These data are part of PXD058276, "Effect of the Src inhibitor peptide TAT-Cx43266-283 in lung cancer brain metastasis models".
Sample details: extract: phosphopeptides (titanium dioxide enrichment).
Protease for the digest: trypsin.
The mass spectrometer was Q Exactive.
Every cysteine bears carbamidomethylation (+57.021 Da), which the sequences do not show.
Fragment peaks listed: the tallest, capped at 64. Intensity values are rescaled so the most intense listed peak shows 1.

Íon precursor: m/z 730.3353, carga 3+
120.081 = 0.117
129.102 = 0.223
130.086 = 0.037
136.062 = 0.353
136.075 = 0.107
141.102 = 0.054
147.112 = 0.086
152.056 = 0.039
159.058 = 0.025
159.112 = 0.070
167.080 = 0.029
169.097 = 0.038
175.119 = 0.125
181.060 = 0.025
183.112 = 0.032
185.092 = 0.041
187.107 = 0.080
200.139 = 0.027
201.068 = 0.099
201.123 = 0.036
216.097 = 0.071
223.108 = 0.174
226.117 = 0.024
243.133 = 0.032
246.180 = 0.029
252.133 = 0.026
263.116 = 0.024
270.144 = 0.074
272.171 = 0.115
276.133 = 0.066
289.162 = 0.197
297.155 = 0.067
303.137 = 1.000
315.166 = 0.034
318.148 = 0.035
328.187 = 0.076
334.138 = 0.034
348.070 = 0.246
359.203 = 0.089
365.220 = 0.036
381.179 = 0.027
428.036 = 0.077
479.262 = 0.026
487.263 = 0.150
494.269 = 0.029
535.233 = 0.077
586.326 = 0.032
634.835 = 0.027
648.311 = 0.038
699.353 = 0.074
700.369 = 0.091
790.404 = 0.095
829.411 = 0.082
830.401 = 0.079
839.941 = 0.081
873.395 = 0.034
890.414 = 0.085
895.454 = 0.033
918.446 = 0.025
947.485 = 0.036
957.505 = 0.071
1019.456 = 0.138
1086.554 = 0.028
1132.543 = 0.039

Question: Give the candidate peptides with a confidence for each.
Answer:
1) VSQVS[+79.9663]LES[+79.9663]LEKENVQSPR | highly likely, 95%

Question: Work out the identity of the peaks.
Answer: 159.112 -> a2, 169.097 -> b2-H2O, 175.119 -> y1, 187.107 -> b2, 272.171 -> y2, 297.155 -> b3-H2O, 315.166 -> b3, 359.203 -> y3, 479.262 -> y8++, 487.263 -> y4, 586.326 -> y5, 634.835 -> y11-H3PO4++, 699.353 -> y12-H3PO4++, 700.369 -> y6, 829.411 -> y7, 957.505 -> y8, 1086.554 -> y9

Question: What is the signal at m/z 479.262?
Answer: m/z: 479.262 | Ion: y8++ | Description: the last 8 residues (KENVQSPR), charge 2+